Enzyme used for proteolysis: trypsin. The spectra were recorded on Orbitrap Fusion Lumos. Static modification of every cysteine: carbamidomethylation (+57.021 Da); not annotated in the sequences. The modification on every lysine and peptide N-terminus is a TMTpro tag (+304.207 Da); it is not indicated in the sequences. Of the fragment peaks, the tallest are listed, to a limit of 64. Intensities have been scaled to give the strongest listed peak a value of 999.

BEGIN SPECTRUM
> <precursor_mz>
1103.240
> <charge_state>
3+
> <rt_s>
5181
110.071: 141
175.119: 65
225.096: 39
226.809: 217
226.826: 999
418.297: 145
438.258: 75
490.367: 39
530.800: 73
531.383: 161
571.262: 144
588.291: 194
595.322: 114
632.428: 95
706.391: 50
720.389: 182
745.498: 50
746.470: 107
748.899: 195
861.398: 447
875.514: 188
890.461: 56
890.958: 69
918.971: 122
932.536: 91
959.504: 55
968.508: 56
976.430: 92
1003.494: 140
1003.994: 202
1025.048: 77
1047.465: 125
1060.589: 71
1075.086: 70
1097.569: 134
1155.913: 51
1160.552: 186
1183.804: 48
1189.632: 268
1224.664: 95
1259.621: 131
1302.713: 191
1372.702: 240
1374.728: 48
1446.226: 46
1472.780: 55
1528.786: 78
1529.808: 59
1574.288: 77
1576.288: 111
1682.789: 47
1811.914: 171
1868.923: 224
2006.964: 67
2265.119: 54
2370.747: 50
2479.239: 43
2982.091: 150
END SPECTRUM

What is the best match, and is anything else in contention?
LLTNEGQEIHGPGEGVLVIADSWPGQMR
Confidence in the match: confident

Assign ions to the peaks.
175.119 = y1, 588.291 = y5, 861.398 = y7, 976.430 = y8, 1047.465 = y9, 1160.552 = y10, 1259.621 = y11, 1372.702 = y12, 1528.786 = y14, 1811.914 = y17, 1868.923 = y18, 1003.494 = y19++, 418.297 = b1, 531.383 = b2, 632.428 = b3, 746.470 = b4, 875.514 = b5, 932.536 = b6, 1060.589 = b7, 1189.632 = b8, 1302.713 = b9, 720.389 = b10++, 748.899 = b11++, 890.461 = b14++, 918.971 = b15++, 968.508 = b16++, 1025.048 = b17++, 571.262 = y5-NH3, 959.504 = b16-H2O++, 1097.569 = precursor-NH3+++, 110.071 = imm. H, 890.958 = b14++ M+1, 1003.994 = y19++ M+1

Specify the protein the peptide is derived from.
Acetyl-coenzyme A synthetase (acsA, Q6MNF1), residues 445 to 472.

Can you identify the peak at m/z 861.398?
The ion at m/z 861.398 is y7, corresponding to the last 7 residues (SWPGQMR), charge 1+.

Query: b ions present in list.
b1, b2, b3, b4, b5, b6, b7, b8, b9, b10, b11, b14, b15, b16 and b17.

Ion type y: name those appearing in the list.
y1, y5, y7, y8, y9, y10, y11, y12, y14, y17, y18 and y19.